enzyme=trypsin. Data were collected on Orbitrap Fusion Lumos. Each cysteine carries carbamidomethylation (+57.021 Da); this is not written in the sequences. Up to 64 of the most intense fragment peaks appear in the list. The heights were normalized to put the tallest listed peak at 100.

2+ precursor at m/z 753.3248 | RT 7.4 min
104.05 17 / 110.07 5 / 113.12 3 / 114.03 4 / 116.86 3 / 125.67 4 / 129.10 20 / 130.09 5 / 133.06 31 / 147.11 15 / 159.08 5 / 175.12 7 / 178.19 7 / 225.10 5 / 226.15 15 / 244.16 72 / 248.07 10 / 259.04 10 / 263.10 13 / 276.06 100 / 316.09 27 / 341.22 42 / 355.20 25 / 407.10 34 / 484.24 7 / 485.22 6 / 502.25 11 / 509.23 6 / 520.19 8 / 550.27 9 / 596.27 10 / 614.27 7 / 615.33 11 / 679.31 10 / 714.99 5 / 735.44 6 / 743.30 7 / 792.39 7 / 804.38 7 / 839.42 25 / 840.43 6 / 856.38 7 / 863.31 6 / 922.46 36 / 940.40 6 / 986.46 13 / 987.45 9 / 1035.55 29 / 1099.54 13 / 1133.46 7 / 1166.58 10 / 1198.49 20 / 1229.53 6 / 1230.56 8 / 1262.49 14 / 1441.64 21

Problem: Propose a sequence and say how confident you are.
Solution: DCMLM[+15.9949]SHLEEPK
How sure: 0.99
Competing matches: nothing close

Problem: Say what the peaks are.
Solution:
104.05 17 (immonium M) / 110.07 5 (immonium H) / 113.12 3 (?) / 114.03 4 (?) / 116.86 3 (?) / 125.67 4 (?) / 129.10 20 (y1-H2O) / 130.09 5 (y1-NH3) / 133.06 31 (?) / 147.11 15 (y1) / 159.08 5 (?) / 175.12 7 (?) / 178.19 7 (?) / 225.10 5 (int. SH) / 226.15 15 (y2-H2O) / 244.16 72 (y2) / 248.07 10 (a2) / 259.04 10 (?) / 263.10 13 (?) / 276.06 100 (b2) / 316.09 27 (?) / 341.22 42 (?) / 355.20 25 (y3-H2O) / 407.10 34 (b3) / 484.24 7 (y4-H2O) / 485.22 6 (y4-NH3) / 502.25 11 (y4) / 509.23 6 (int. HLEE) / 520.19 8 (b4) / 550.27 9 (y9^2) / 596.27 10 (?) / 614.27 7 (?) / 615.33 11 (y5) / 679.31 10 (?) / 714.99 5 (?) / 735.44 6 (?) / 743.30 7 (?) / 792.39 7 (?) / 804.38 7 (?) / 839.42 25 (y7) / 840.43 6 (?) / 856.38 7 (?) / 863.31 6 (?) / 922.46 36 (y8-CH4SO) / 940.40 6 (b8-CH4SO) / 986.46 13 (y8) / 987.45 9 (?) / 1035.55 29 (y9-CH4SO) / 1099.54 13 (y9) / 1133.46 7 (b9) / 1166.58 10 (y10-CH4SO) / 1198.49 20 (b10-CH4SO) / 1229.53 6 (?) / 1230.56 8 (?) / 1262.49 14 (b10) / 1441.64 21 (?)

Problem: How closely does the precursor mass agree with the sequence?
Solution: Computed m/z 753.3253, giving -0.6 ppm error.

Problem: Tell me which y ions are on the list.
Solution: y1, y2, y4, y5, y7, y8 and y9.

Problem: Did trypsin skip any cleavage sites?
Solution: There are none.

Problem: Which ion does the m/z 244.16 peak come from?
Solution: The ion at m/z 244.16 is y2, corresponding to the last 2 residues (PK), charge 1+.